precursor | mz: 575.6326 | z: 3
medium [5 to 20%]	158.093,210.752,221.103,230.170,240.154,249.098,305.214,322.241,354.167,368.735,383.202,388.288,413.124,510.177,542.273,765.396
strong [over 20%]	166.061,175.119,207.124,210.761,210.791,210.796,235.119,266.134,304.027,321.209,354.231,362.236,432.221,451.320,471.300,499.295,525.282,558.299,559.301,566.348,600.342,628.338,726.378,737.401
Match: [TMTpro]-GHEHPHC[Carbamidomethyl]DK[TMTpro]
Est. probability: 99%
Modifications: a TMTpro tag on the N-terminus, carbamidomethylation on C7 and a TMTpro tag on K9
Calculated mass: 1723.8710 Da
Mass error: +2.9 ppm
Share of listed intensity explained: 35%
Backbone bonds with an ion: 8 of 8
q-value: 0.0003
Neutral mass: 1723.876 Da
Assignments: [(451.320, "y1+"), (566.348, "y2+"), (726.378, "y3+"), (432.221, "y4++"), (362.236, "b1+"), (499.295, "b2+"), (628.338, "b3+"), (765.396, "b4+"), (383.202, "b4++"), (471.300, "a2+"), (600.342, "a3+"), (737.401, "a4+"), (413.124, "int(HC[Carbamidomethyl]D)"), (510.177, "int(PHC[Carbamidomethyl]D)"), (305.214, "intact tag")]

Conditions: Taxonomy: Rattus norvegicus. Recorded for this sample: strain: Wistar (RjHan:WI), male; material: liver; fraction: 1. For digestion, trypsin was used. How were the spectra acquired? On Q Exactive HF, using HCD.